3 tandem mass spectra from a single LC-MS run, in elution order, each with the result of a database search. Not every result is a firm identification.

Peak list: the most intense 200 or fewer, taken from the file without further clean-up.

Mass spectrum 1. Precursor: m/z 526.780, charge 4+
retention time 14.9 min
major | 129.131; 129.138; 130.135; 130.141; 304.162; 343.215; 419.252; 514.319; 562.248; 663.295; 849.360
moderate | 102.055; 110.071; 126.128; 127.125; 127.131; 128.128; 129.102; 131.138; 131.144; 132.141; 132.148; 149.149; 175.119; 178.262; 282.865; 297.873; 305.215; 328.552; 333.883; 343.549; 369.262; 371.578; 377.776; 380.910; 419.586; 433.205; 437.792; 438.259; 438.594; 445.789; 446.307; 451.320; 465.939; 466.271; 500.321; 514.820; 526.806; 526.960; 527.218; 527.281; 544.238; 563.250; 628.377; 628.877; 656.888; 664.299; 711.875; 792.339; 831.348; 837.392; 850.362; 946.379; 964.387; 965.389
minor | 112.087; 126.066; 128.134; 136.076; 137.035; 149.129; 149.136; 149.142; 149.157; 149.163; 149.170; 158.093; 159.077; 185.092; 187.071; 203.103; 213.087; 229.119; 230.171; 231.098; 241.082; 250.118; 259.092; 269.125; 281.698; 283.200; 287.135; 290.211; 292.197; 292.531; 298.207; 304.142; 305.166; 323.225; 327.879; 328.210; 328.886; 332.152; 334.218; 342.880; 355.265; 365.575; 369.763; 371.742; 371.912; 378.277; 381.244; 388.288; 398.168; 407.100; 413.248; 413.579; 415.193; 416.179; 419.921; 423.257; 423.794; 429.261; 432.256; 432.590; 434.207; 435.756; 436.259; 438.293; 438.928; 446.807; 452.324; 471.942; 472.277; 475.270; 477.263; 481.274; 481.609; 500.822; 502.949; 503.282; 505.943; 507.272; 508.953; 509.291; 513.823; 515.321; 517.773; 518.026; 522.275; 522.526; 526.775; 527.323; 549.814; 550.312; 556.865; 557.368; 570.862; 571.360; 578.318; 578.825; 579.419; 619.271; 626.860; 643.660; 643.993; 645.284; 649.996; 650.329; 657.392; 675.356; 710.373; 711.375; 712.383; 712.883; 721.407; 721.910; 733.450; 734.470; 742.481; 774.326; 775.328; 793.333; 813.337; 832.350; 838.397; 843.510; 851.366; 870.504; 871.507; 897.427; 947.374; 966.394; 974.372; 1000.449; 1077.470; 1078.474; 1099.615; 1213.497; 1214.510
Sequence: (tmtpro)-K(tmtpro)HH(ox)LDGETEEER, toss-up, 45%; else (tmtpro)-K(tmtpro)H(ox)HLDGETEEER, long shot, 30%
The site of the modification is ambiguous.
Ions assigned for the leading candidate: [(102.06, "Imm-E"), (110.07, "Imm-H"), (112.09, "Imm-R-NH3"), (126.13, "tag reporter"), (127.13, "tag reporter"), (127.13, "tag reporter"), (128.13, "tag reporter"), (128.13, "tag reporter"), (129.13, "tag reporter"), (129.14, "tag reporter"), (130.14, "tag reporter"), (130.14, "tag reporter"), (131.14, "tag reporter"), (131.14, "tag reporter"), (132.14, "tag reporter"), (132.15, "tag reporter"), (158.09, "y1-NH3"), (159.08, "int GE-CO"), (175.12, "y1"), (187.07, "int GE"), (203.10, "int ET-CO"), (213.09, "int ET-H2O"), (229.12, "int LD"), (231.10, "int ET"), (241.08, "int EE-H2O"), (259.09, "int EE"), (287.14, "y2-NH3"), (292.20, "b2^3"), (292.53, "b2^3 iso1"), (304.16, "y2"), (305.17, "y2 iso1"), (305.22, "whole tag"), (332.15, "y5^2"), (343.22, "b3^3"), (343.55, "b3^3 iso1"), (369.26, "b1^2"), (369.76, "b1^2 iso1"), (380.91, "b4^3"), (381.24, "b4^3 iso1"), (415.19, "y3-H2O"), (416.18, "y3-NH3"), (419.25, "b5^3"), (419.59, "b5^3 iso1"), (419.92, "b5^3 iso2"), (433.21, "y3"), (434.21, "y3 iso1"), (437.79, "b2^2"), (438.26, "b6^3"), (438.29, "b2^2 iso1"), (438.59, "b6^3 iso1"), (438.93, "b6^3 iso2"), (481.27, "b7^3"), (481.61, "b7^3 iso1"), (514.32, "b3^2"), (514.82, "b3^2 iso1"), (515.32, "b3^2 iso2"), (522.28, "p-H2O^4"), (522.53, "p-NH3^4"), (526.78, "p^4"), (544.24, "y4-H2O"), (562.25, "y4"), (563.25, "y4 iso1"), (570.86, "b4^2"), (571.36, "b4^2 iso1"), (628.38, "b5^2"), (628.88, "b5^2 iso1"), (643.99, "b11^3"), (645.28, "y5-H2O"), (656.89, "b6^2"), (657.39, "b6^2 iso1"), (663.30, "y5"), (664.30, "y5 iso1"), (721.41, "b7^2"), (721.91, "b7^2 iso1"), (774.33, "y6-H2O"), (775.33, "y6-H2O iso1"), (792.34, "y6"), (831.35, "y7-H2O"), (832.35, "y7-H2O iso1"), (849.36, "y7"), (850.36, "y7 iso1"), (851.37, "y7 iso2"), (946.38, "y8-H2O"), (947.37, "y8-H2O iso1"), (964.39, "y8"), (965.39, "y8 iso1"), (966.39, "y8 iso2"), (1077.47, "y9"), (1078.47, "y9 iso1"), (1213.50, "y10-NH3"), (1214.51, "y10-NH3 iso1")]

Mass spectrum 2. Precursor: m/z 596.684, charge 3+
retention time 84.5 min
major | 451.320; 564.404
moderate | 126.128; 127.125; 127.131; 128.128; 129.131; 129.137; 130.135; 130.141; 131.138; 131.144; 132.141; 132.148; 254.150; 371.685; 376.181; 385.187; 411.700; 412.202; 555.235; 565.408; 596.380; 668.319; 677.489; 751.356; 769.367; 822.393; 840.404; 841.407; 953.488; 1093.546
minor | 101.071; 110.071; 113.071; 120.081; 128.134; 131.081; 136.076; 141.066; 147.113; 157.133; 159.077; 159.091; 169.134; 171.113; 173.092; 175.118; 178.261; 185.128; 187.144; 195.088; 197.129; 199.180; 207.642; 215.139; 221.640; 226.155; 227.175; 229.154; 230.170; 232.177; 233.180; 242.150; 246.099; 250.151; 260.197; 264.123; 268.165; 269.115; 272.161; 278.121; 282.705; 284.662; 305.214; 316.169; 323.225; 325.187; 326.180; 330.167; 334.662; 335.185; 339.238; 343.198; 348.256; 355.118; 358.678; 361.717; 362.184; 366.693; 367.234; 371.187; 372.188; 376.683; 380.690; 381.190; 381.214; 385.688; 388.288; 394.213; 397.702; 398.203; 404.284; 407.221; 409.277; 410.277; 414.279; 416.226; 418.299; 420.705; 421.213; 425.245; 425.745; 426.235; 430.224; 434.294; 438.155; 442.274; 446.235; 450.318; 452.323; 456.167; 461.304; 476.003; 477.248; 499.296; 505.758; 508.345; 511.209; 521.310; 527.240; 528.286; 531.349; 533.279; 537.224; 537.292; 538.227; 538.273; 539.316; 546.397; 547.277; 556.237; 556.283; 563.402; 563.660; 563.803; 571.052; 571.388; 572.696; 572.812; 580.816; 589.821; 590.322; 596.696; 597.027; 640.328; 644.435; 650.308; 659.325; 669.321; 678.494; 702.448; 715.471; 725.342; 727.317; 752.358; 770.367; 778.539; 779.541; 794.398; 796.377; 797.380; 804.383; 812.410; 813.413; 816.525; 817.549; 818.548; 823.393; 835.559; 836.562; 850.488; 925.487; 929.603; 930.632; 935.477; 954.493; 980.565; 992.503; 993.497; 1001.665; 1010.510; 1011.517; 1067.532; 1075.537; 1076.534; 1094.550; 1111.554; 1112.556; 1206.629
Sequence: HGC(cam)TVLTALGTILK(tmtpro), near certain, 99%
Theoretical neutral mass: 1787.0300 Da; Residues whose order the peaks leave open: H1-G2
Ions assigned: [(110.07, "Imm-H"), (126.13, "tag reporter"), (127.13, "tag reporter"), (127.13, "tag reporter"), (128.13, "tag reporter"), (128.13, "tag reporter"), (129.13, "tag reporter"), (129.14, "tag reporter"), (130.14, "tag reporter"), (130.14, "tag reporter"), (131.08, "int GT-CO"), (131.14, "tag reporter"), (131.14, "tag reporter"), (132.14, "tag reporter"), (132.15, "tag reporter"), (141.07, "int GT-H2O"), (157.13, "int AL-CO"), (159.08, "int GT"), (171.11, "int LG"), (173.09, "int TA"), (185.13, "int AL"), (187.14, "int LT-CO"), (195.09, "b2"), (197.13, "int LT-H2O"), (199.18, "int IL-CO"), (215.14, "int LT"), (227.18, "int IL"), (242.15, "int ALG"), (254.15, "int LGT-H2O"), (269.12, "b5-H2O^2"), (272.16, "int LGT"), (278.12, "b5^2"), (282.71, "y2^2"), (305.21, "whole tag"), (334.66, "b6^2"), (343.20, "int TALG"), (355.12, "b3"), (376.18, "b7-H2O^2"), (376.68, "b7-H2O^2 iso1"), (385.19, "b7^2"), (385.69, "b7^2 iso1"), (409.28, "y5-H2O^2"), (411.70, "b8-H2O^2"), (412.20, "b8-H2O^2 iso1"), (420.71, "b8^2"), (434.29, "y1-NH3"), (438.16, "b4-H2O"), (451.32, "y1"), (452.32, "y1 iso1"), (456.17, "b4"), (477.25, "b9^2"), (505.76, "b10^2"), (527.24, "a5"), (537.22, "b5-H2O"), (538.23, "b5-H2O iso1"), (546.40, "y2-H2O"), (547.28, "b11-H2O^2"), (555.24, "b5"), (556.24, "b5 iso1"), (556.28, "b11^2"), (564.40, "y2"), (565.41, "y2 iso1"), (640.33, "a6"), (650.31, "b6-H2O"), (668.32, "b6"), (669.32, "b6 iso1"), (677.49, "y3"), (678.49, "y3 iso1"), (751.36, "b7-H2O"), (752.36, "b7-H2O iso1"), (769.37, "b7"), (770.37, "b7 iso1"), (778.54, "y4"), (779.54, "y4 iso1"), (812.41, "a8"), (813.41, "a8 iso1"), (817.55, "y5-H2O"), (818.55, "y5-H2O iso1"), (822.39, "b8-H2O"), (823.39, "b8-H2O iso1"), (835.56, "y5"), (836.56, "y5 iso1"), (840.40, "b8"), (841.41, "b8 iso1"), (925.49, "a9"), (930.63, "y6-H2O"), (935.48, "b9-H2O"), (953.49, "b9"), (954.49, "b9 iso1"), (992.50, "b10-H2O"), (1001.67, "y7-H2O"), (1010.51, "b10"), (1011.52, "b10 iso1"), (1093.55, "b11-H2O"), (1094.55, "b11-H2O iso1"), (1111.55, "b11"), (1112.56, "b11 iso1"), (1206.63, "b12-H2O")]

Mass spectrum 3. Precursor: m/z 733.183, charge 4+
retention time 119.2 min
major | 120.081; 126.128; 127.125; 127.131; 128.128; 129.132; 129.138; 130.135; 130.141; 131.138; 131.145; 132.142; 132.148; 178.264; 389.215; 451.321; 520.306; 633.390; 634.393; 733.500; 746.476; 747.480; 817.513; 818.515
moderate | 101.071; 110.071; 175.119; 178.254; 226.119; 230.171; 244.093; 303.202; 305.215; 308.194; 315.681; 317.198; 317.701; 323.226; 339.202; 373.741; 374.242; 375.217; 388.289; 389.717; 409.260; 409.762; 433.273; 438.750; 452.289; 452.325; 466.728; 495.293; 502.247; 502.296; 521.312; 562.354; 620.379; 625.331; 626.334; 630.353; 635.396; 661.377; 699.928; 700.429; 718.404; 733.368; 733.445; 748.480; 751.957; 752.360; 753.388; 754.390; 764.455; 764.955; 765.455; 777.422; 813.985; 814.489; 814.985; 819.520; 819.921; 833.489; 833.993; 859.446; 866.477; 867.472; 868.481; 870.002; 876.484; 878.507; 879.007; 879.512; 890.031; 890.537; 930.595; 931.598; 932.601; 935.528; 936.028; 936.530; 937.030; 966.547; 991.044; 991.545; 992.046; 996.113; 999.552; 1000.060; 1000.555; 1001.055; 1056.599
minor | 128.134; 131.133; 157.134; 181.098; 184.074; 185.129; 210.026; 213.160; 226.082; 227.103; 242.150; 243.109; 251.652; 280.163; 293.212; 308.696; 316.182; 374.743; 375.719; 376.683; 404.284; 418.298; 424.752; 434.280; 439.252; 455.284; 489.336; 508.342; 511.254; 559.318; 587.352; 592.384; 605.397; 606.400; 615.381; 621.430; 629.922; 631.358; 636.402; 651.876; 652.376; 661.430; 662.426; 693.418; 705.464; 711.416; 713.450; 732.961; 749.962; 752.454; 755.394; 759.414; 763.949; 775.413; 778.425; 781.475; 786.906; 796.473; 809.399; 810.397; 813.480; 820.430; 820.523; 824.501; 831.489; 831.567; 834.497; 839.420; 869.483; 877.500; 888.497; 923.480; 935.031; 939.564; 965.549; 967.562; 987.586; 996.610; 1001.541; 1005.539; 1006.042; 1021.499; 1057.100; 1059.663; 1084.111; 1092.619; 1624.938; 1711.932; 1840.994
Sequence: (tmtpro)-QSILAIQNEVEK(tmtpro)VIQSYSIR selected as M+3, very likely, 90%; else (tmtpro)-QSILAIQN(deam)EVEK(tmtpro)VIQSYSIR selected as M+2, long shot, 10%
A deamidated peptide is hard to tell from a heavier isotope of the unmodified one.
Theoretical neutral mass: 2925.6785 Da; Residues whose order the peaks leave open: N8-E9, E11-K12, S16-I19
Ions assigned for the leading candidate: [(101.07, "Imm-Q"), (126.13, "tag reporter"), (127.13, "tag reporter"), (127.13, "tag reporter"), (128.13, "tag reporter"), (128.13, "tag reporter"), (129.13, "tag reporter"), (129.14, "tag reporter"), (130.14, "tag reporter"), (130.14, "tag reporter"), (131.13, "tag reporter"), (131.14, "tag reporter"), (131.15, "tag reporter"), (132.14, "tag reporter"), (132.15, "tag reporter"), (175.12, "y1"), (305.22, "whole tag"), (433.27, "b1"), (434.28, "b1 iso1"), (502.30, "b2-H2O"), (520.31, "b2"), (521.31, "b2 iso1"), (605.40, "a3"), (606.40, "a3 iso1"), (615.38, "b3-H2O"), (625.33, "y5"), (626.33, "y5 iso1"), (633.39, "b3"), (634.39, "b3 iso1"), (635.40, "b3 iso2"), (636.40, "b3 iso3"), (746.48, "b4"), (747.48, "b4 iso1"), (748.48, "b4 iso2"), (753.39, "y6"), (754.39, "y6 iso1"), (755.39, "y6 iso2"), (763.95, "y10^2"), (764.46, "y10^2 iso1"), (764.96, "y10^2 iso2"), (765.46, "y10^2 iso3"), (813.48, "y11^2"), (813.99, "y11^2 iso1"), (814.49, "y11^2 iso2"), (814.99, "y11^2 iso3"), (817.51, "b5"), (818.52, "b5 iso1"), (819.52, "b5 iso2"), (820.52, "b5 iso3"), (866.48, "y7"), (930.60, "b6"), (931.60, "b6 iso1"), (932.60, "b6 iso2"), (935.03, "y13^2"), (935.53, "y13^2 iso1"), (936.03, "y13^2 iso2"), (936.53, "y13^2 iso3"), (965.55, "y8"), (966.55, "y8 iso1")]

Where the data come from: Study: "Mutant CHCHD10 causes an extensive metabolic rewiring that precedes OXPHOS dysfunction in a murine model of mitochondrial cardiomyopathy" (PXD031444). Sample species: Mus musculus. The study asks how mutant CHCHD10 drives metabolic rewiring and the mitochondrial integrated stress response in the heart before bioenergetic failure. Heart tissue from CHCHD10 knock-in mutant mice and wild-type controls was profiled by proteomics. Recorded for this sample: material: heart. The digesting enzyme was trypsin. MS2 spectra: HCD, acquired on Orbitrap Fusion Lumos.